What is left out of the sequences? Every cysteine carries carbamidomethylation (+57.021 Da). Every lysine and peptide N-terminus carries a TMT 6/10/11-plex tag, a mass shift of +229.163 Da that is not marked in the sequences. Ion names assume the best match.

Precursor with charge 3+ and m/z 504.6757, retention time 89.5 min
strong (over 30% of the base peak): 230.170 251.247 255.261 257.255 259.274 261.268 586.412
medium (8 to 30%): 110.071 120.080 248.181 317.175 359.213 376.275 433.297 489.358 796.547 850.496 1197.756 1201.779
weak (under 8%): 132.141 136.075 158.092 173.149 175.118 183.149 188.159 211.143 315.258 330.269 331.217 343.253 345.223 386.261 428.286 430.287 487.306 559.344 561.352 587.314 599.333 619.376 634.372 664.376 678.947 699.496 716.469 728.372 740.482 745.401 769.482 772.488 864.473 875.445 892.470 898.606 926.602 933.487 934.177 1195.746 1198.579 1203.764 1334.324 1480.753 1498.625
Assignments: whole tag (230.170); y3 (586.412); y1 (376.275); y5 (796.547); b1 (359.213); y2 (489.358); a1 (331.217); b4 (926.602); a4 (898.606); b2 (716.469); y4 (699.496)
ID: EKPLPLK, 90%
Molecular formula: C63[13C]12H129N12[15N]3O16
Monoisotopic mass: 1511.0055 Da
Share of listed intensity explained: 20%
Bonds covered: 6 of 6
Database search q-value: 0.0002
From protein: WD repeat-containing protein 54 beta-propeller domain-containing protein (MGAL_10B044631, A0A8B6HAV0)
Location: 5-11
Protein's organism: Mytilus galloprovincialis
Order not shown by the fragments: none

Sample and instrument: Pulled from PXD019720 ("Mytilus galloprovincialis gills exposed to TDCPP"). Species of origin: Mytilus galloprovincialis. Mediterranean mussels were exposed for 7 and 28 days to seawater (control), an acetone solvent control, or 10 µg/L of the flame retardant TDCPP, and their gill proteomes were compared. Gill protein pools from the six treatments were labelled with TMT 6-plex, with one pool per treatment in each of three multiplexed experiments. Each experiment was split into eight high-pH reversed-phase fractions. Proteins were subjected to digestion with trypsin. The mass spectrometer used for acquisition was LTQ Orbitrap Elite.